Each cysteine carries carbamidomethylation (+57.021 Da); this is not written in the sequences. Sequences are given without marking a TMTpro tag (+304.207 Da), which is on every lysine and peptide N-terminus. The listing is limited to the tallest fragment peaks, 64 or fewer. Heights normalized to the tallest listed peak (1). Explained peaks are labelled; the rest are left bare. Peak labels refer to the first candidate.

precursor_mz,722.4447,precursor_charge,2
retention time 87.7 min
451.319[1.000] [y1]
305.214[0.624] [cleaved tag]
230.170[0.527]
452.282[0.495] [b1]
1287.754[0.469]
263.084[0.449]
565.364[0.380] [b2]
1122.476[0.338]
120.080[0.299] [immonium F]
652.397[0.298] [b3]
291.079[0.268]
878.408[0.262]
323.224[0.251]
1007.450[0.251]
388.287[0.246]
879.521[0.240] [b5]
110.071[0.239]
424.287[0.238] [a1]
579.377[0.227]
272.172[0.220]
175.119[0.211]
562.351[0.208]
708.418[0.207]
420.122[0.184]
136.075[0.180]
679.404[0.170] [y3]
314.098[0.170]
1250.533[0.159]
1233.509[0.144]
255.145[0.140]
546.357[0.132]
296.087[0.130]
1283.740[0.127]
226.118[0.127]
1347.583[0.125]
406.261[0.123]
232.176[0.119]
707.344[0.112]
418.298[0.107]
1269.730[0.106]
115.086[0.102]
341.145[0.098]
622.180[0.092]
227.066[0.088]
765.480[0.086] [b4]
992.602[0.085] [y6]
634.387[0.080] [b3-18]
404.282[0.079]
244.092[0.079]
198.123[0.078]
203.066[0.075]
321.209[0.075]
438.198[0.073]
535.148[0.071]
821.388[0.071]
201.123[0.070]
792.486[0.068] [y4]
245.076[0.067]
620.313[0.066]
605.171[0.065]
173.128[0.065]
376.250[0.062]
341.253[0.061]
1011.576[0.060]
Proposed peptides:
- FLSLNNK | 99%
Theoretical neutral mass: 1442.8742 Da
Mass error: +0.4 ppm
Explained intensity: 34%
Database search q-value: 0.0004
Protein: U3 small nucleolar RNA-associated protein NOL7 (Nol7, Q9D7Z3)
Location: 206-212
Taxon: Mus musculus
Precursor neutral mass: 1442.875 Da

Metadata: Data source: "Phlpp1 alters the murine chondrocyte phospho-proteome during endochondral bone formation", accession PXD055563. The biological material was derived from Mus musculus. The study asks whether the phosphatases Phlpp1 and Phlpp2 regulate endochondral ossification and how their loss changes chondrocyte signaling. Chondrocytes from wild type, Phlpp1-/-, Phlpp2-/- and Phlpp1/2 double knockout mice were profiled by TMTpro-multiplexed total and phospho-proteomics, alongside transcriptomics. Sample details: material: chondrocytes; extract: total protein (unenriched); fraction: 12. Proteolysis: trypsin. Run on Orbitrap Fusion Lumos.